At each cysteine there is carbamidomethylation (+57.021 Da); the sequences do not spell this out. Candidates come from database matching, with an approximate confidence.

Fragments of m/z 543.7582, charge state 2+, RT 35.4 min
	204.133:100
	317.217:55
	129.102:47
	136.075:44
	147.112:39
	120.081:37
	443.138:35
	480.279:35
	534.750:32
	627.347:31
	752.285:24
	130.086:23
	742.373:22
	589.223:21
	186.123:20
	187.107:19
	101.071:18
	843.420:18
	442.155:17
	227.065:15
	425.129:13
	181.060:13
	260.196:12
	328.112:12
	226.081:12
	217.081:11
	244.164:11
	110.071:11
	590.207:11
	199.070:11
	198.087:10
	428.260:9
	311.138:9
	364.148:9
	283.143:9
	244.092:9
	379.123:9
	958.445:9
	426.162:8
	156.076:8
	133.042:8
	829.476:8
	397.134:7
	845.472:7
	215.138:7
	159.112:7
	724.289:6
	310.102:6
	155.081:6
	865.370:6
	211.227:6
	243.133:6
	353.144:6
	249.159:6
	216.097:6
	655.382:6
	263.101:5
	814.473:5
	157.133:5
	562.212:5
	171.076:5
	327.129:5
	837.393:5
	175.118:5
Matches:
1. QDTDFYLGK (firm)
Molecular formula: C49H71N11O17
Monoisotopic mass: 1085.5029 Da
From protein: Large ribosomal subunit protein eL33 (LOC116289970, A0A6P8HJL8)
Neutral mass: 1085.502 Da
Peak labels:
101.07 a1
120.08 imm. F
129.10 y1-H2O
130.09 y1-NH3
136.08 imm. Y
147.11 y1
186.12 y2-H2O
187.11 y2-NH3
199.07 int DT-H2O
204.13 y2
216.10 a2
217.08 int DT
226.08 b2-H2O
227.07 b2-NH3
244.09 b2
263.10 int DF
283.14 int FY-CO
311.14 int FY
317.22 y3
327.13 b3-H2O
328.11 b3-NH3
364.15 int TDF
426.16 int DFY
442.16 b4-H2O
443.14 b4-NH3
480.28 y4
534.75 precursor-H2O 2+
589.22 b5-H2O
590.21 b5-NH3
627.35 y5
742.37 y6
752.29 b6-H2O
843.42 y7
865.37 b7-H2O
958.45 y8

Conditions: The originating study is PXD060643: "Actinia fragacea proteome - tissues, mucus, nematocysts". The sample originates from Actinia fragacea. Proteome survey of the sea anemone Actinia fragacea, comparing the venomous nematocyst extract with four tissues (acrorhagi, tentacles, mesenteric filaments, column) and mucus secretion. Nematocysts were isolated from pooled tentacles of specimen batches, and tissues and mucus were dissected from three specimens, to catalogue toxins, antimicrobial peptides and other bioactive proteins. Conditions of this sample: extract: SDT buffer protein extract, trypsin digest. Proteolytic enzyme: trypsin. Instrument used: Q Exactive HF. Fragmentation used: HCD.